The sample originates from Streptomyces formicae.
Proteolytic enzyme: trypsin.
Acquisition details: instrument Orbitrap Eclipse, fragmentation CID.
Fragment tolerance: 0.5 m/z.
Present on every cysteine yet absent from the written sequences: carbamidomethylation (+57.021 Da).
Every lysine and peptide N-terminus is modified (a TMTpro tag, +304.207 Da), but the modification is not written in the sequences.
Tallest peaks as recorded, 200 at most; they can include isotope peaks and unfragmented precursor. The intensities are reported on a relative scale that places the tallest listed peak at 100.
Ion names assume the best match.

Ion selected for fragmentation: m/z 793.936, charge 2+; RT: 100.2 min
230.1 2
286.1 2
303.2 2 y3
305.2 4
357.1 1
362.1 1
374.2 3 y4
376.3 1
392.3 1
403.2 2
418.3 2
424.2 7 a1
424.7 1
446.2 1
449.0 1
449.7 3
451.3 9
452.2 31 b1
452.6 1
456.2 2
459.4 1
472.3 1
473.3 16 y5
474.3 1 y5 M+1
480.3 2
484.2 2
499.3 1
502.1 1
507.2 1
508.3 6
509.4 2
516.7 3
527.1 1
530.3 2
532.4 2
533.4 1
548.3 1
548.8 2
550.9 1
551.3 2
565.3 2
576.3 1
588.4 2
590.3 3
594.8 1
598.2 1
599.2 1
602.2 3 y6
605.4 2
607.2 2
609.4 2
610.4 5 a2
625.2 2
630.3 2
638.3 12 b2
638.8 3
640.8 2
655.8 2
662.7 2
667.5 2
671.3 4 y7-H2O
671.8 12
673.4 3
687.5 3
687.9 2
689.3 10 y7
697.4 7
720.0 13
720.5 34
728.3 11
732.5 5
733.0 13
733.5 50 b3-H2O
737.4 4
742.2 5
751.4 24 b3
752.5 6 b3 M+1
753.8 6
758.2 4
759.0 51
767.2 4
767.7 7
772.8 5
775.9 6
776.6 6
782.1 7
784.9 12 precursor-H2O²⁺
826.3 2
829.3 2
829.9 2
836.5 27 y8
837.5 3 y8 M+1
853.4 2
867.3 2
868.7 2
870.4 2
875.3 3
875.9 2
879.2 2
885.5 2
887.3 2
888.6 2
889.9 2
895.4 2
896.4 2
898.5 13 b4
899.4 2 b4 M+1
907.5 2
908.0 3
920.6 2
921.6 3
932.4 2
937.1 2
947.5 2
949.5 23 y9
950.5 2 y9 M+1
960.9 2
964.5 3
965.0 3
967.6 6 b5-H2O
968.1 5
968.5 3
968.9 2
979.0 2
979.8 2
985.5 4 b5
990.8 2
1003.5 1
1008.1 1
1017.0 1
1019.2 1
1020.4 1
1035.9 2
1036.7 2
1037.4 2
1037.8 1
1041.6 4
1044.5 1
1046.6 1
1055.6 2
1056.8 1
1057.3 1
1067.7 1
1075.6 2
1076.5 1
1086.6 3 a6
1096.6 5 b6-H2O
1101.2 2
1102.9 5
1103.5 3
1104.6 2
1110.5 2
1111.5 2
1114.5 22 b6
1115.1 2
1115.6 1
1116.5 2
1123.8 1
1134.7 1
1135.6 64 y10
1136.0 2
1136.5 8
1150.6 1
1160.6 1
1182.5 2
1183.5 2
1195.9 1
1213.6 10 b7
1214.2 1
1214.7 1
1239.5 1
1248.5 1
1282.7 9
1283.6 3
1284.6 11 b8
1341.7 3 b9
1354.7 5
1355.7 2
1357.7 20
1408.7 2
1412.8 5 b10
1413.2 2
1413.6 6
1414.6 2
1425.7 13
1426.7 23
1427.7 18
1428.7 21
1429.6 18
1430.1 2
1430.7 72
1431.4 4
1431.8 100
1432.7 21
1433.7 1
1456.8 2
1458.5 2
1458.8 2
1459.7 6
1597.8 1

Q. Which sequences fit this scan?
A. FWLFSEVAGAR
Confidence: 0.99
Not ruled out: none close

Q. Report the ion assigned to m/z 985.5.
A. m/z 985.5, ion b5, the first 5 residues (FWLFS), charge 1+.

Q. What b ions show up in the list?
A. b1, b2, b3, b4, b5, b6, b7, b8, b9 and b10.

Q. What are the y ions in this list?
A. y3, y4, y5, y6, y7, y8, y9 and y10.

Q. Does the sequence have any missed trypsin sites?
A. None.